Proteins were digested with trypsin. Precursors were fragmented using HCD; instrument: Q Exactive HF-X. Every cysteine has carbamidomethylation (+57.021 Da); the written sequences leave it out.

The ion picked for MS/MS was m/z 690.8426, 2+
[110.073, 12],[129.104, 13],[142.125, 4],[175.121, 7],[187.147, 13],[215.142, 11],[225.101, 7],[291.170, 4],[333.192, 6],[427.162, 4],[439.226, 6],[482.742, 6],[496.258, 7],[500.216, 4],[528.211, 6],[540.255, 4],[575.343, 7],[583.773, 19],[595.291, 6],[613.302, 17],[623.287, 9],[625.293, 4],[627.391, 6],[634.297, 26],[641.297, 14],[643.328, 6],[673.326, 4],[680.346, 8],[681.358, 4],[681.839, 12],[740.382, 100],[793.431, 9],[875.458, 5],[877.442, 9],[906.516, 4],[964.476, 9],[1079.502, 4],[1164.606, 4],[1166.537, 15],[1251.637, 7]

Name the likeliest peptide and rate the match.
1) ITSDSHPFYTGR [confident, 99%]

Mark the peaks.
y1 = 175.121, y3 = 333.192, y4 = 496.258, y5 = 643.328, y6 = 740.382, y7 = 877.442, y7++ = 439.226, y8 = 964.476, y8++ = 482.742, y9 = 1079.502, y9++ = 540.255, y10 = 1166.537, y10++ = 583.773, y11++ = 634.297, b2 = 215.142, b6 = 641.297, y11-H2O++ = 625.293, b6-H2O = 623.287, a2 = 187.147, a6 = 613.302, p-H2O++ = 681.839, int SH = 225.101, int SDSH = 427.162, Imm-H = 110.073

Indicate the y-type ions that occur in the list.
y1, y3, y4, y5, y6, y7, y8, y9, y10 and y11.

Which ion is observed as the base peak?
For m/z 740.382, the assignment is y6: the last 6 residues (PFYTGR), charge 1+.

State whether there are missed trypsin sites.
No missed cleavages.

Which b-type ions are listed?
b2 and b6.